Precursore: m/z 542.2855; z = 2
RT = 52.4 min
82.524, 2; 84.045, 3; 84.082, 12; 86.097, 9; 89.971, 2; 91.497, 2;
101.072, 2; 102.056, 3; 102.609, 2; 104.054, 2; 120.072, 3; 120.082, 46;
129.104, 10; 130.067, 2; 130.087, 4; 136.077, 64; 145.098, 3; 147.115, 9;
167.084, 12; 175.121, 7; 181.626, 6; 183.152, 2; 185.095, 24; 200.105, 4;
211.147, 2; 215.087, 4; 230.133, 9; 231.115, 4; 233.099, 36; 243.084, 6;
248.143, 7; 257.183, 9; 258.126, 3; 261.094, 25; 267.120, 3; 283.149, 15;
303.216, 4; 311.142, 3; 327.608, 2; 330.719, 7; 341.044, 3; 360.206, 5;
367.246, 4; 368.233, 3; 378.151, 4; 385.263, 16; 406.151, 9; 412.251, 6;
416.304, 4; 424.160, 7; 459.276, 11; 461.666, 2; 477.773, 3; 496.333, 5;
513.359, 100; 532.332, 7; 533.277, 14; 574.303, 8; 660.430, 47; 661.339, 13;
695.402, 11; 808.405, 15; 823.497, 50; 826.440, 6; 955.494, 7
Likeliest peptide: EMYFPIRK (almost certain, 99%)
Modifications: none | Chemical formula: C51H78N12O12S | Precursor mass error: -1.7 ppm | Intensity explained: 68% | Bonds covered: 7 of 7 | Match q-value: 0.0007 | Precursor neutral mass: 1082.556 Da | Residues the ladder does not order: none
Peaks accounted for: 84.05 immonium E-H2O, 84.08 immonium K-NH3, 86.10 immonium L/I, 102.06 a1, 104.05 immonium M, 120.08 immonium F, 129.10 y1-H2O, 130.09 y1-NH3, 136.08 immonium Y, 147.12 y1, 183.15 internal PI-CO, 211.15 internal PI, 233.10 a2, 243.08 b2-H2O, 257.18 y4++, 261.09 b2, 283.15 internal YF-CO, 303.22 y2, 311.14 internal YF, 330.72 y5++, 406.15 b3-H2O, 412.25 y6++, 416.30 y3, 424.16 b3, 477.77 y7++, 496.33 y4-NH3, 513.36 y4, 660.43 y5, 823.50 y6

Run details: Derived from Arabidopsis thaliana. Recorded for this sample: genotype: DCS1 overexpression (YFP tag); treatment: immunoprecipitation bait DCS1 (YFP tag). Enzyme used for proteolysis: trypsin. MS/MS on Orbitrap Fusion, fragmentation by HCD.